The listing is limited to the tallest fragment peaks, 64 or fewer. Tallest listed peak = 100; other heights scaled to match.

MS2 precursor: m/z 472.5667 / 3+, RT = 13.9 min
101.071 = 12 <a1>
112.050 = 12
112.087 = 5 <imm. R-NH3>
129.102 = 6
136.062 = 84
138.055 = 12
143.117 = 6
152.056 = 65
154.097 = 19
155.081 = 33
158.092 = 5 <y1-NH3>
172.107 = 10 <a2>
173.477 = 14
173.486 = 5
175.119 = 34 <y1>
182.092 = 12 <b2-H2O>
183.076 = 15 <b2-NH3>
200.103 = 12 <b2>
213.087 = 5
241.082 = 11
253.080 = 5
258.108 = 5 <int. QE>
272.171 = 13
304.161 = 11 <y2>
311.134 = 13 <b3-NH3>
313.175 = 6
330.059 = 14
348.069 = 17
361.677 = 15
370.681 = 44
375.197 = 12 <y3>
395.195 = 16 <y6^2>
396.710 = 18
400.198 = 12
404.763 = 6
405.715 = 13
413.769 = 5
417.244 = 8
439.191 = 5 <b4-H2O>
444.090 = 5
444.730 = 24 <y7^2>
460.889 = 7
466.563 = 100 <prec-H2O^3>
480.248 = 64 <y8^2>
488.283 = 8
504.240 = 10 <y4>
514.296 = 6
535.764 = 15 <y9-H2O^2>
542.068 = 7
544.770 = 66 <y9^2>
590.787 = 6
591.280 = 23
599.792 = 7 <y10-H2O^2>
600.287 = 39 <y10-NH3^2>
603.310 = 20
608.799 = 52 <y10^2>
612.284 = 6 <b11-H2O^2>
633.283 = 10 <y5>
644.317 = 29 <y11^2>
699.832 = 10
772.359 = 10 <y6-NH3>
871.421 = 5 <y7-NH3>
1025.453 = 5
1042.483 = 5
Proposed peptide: QAQEAVREEAER (prob. 99%)
PTMs: none; Chemical formula: C56H94N20O23; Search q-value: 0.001; Protein's organism: Alicyclobacillus acidoterrestris; Measured neutral mass: 1414.678 Da; Residues the ladder does not order: none

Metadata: The biological material was derived from Alicyclobacillus acidoterrestris. Sample conditions: material: cells; medium: AAM medium. The peptides come from proteins digested with trypsin. Data were collected with HCD fragmentation on Q Exactive HF.